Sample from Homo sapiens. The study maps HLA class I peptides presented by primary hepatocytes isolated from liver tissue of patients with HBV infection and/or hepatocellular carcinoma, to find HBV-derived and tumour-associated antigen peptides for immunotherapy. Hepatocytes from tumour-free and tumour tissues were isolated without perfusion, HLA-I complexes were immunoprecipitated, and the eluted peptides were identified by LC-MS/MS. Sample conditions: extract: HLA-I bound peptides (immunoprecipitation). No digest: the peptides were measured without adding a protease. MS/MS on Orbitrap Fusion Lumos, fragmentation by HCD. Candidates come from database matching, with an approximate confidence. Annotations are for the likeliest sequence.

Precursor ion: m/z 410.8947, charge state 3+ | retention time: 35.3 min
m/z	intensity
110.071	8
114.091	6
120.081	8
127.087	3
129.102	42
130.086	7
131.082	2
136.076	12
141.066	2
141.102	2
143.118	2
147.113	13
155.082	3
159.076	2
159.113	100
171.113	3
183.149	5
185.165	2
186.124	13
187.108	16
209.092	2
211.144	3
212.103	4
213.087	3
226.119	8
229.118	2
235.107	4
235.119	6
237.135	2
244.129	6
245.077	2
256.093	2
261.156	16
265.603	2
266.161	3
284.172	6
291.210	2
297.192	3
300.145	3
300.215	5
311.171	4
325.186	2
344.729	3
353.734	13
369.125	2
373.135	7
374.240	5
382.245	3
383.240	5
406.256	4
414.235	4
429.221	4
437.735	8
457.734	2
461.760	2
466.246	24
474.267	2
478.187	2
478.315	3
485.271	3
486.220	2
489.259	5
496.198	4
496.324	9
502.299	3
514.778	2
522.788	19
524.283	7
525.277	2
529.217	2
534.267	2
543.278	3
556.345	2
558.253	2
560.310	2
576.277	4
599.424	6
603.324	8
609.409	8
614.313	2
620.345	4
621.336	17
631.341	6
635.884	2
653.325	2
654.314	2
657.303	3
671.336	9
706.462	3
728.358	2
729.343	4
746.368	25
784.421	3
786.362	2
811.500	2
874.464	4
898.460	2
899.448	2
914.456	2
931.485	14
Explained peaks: 147.11 y1 +K, 261.16 y2 +N, 131.08 y2++, 374.24 y3 +I, 502.30 y4 +Q, 631.34 y5 +E, 746.37 y6 +D, 874.46 y7 +K, 437.74 y7++, 931.49 y8 +G, 466.25 y8++, 522.79 y9++ +L, 187.11 b2 +SV, 429.22 b8++, 129.10 y1-H2O, 130.09 y1-NH3, 244.13 y2-NH3, 485.27 y4-NH3, 614.31 y5-NH3, 728.36 y6-H2O, 729.34 y6-NH3, 914.46 y8-NH3, 457.73 y8-NH3++, 534.27 b10-NH3++, 159.11 a2, 143.12 LG-CO internal, 171.11 LG internal, 186.12 GK internal, 245.08 DE internal, 373.14 DEQ internal, 414.24 LGKD internal, 486.22 DEQI internal
Leading candidate: SVLGKDEQINK
Probability correct: 0.99
Not ruled out: none in contention
Mods: none; Molecular formula: C52H91N15O19; Monoisotopic mass: 1229.6616 Da; Mass error: +0.6 ppm; Explained intensity: 57%; Source protein: E3 ubiquitin-protein ligase Topors (TOPORS, Q9NS56); Taxon: Homo sapiens; Neutral mass: 1229.662 Da